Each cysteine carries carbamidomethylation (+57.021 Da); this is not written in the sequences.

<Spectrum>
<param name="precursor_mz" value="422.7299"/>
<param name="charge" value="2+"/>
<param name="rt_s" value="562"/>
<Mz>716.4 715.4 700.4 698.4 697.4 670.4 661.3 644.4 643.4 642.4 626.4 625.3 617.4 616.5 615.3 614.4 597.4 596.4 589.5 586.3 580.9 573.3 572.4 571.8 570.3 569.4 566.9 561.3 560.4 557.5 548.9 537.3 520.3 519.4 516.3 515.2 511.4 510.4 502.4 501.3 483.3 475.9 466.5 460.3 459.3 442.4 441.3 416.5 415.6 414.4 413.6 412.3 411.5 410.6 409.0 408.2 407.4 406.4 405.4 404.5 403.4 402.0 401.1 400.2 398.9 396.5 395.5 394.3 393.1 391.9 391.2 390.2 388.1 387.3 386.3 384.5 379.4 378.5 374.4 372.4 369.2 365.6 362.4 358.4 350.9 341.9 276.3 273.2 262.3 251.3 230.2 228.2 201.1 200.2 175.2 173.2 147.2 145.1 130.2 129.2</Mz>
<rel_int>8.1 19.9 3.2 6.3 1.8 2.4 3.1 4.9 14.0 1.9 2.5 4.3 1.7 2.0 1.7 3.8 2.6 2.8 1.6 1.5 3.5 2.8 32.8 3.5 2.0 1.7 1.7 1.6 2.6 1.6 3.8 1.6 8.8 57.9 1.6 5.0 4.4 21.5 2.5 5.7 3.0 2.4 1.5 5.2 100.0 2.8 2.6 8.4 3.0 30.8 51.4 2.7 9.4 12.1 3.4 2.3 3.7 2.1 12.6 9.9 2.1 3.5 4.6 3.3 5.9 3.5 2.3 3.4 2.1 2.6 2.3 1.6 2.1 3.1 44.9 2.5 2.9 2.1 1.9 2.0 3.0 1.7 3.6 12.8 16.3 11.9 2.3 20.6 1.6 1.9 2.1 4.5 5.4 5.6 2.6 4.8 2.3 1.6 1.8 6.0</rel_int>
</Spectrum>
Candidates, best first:
1. SGQIPSQK 99%
Modified residues: none; Calculated monoisotopic mass: 843.4450 Da; Error: +0.3 ppm; Bond coverage: 6 of 7; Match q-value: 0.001; Source protein: Protein lin-7 homolog (CGI_10020984, K1PTW4); Position in protein: 27-34; Neutral mass: 843.445 Da; Order not shown by the fragments: S1-G2
Fragment annotation: y1+ (147.2), b3+ (273.2), y6-H2O++ (341.9), y6++ (350.9), y3+ (362.4), b4-NH3+ (369.2), b4+ (386.3), b4+ 13C (387.3), p-H2O++ (413.6), y4-H2O+ (441.3), y4+ (459.3), y4+ 13C (460.3), b5+ (483.3), b6+ (570.3), y5+ (572.4), y5+ 13C (573.3), b7+ (698.4), y6+ (700.4)

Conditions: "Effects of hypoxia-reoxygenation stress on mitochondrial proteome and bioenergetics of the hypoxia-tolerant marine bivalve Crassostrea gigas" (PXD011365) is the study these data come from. The sample derives from Magallana gigas. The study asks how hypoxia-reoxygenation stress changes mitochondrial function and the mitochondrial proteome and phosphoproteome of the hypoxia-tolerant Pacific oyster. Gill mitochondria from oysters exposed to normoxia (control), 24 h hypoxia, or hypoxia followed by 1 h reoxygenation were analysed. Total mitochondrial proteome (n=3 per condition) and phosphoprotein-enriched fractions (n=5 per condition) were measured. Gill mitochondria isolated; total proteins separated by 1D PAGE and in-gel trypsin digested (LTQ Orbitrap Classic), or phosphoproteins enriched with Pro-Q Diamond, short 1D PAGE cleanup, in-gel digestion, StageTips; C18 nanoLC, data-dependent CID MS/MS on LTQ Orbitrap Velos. Peptides were produced with trypsin as the protease. Fragment ions were generated by CID. MS2 resolution: low (0.5 m/z tolerance).